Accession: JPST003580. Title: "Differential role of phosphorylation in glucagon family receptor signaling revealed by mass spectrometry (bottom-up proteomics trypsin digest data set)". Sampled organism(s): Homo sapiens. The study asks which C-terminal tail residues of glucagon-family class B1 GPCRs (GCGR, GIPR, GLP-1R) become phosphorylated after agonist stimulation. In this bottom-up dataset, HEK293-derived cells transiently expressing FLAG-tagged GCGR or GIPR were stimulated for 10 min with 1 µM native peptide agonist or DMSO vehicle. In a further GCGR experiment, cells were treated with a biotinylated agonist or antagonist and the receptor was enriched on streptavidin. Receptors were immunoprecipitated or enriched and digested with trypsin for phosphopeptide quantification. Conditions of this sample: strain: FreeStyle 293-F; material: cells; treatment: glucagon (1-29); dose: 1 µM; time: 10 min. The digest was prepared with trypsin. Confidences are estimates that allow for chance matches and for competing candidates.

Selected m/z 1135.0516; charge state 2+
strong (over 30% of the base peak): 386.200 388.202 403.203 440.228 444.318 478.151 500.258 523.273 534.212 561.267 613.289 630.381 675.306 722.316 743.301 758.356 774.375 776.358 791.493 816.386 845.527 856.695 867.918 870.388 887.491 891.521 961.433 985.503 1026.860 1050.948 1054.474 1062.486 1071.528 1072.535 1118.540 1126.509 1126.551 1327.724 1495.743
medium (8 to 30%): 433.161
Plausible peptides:
1. GAGDLFNVNDNSEYVETIIAK (prob. 45%)
2. ESSLSKMSYLQM(+15.99)RNSQAHR (prob. 15%)
Different peptides fit this precursor.
Marked peaks under the best match: y4 at 444.318, b6 at 561.267, b7 at 675.306, b8 at 774.375, precursor-NH3++ at 1126.551, y13 at 1495.743